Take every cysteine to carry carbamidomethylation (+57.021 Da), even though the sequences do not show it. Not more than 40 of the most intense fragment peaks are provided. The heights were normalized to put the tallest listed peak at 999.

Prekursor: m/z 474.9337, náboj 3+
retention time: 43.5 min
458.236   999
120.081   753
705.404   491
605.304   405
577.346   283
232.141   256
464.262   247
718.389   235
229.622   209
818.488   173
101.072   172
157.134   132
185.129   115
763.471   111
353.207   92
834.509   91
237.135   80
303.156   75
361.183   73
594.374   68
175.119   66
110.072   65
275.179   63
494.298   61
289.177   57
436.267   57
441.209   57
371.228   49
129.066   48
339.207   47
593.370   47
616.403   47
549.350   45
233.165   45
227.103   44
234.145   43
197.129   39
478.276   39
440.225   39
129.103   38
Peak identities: y1 +R 175.119, y2 +G 232.141, y3 +E 361.183, y4 +P 458.236, y4++ 229.622, y5 +F 605.304, y5++ 303.156, y6 +I 718.389, b2 +VH 237.135, b5 +GGL 464.262, b6 +L 577.346, b6++ 289.177, b7 +Q 705.404, b7++ 353.207, b8 +I 818.488, y4-H2O 440.225, y4-NH3 441.209, a5 436.267, a6 549.350, int(PE) 227.103, imm. Q 101.072, imm. H 110.072, imm. F 120.081
Possible identities:
  VHGGLLQIFPEGR (prob. 99%)
Elemental formula: C65H103N19O17; Mass error: +0.9 ppm; Bonds covered: 9 of 12; Organism: Homo sapiens; Stretches of unproven order: V1-H2, G3-L5

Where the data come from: organism=Homo sapiens. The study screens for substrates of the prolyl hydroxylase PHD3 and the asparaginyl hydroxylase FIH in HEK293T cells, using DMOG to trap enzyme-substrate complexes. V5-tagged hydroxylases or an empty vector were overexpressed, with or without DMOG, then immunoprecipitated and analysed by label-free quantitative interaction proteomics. Sample details: strain: HEK293T; medium: DMEM with 10% fetal calf serum and 2 mM glutamine; method: Q Exactive, HCD, label-free. Protease used: trypsin. Acquired with HCD fragmentation.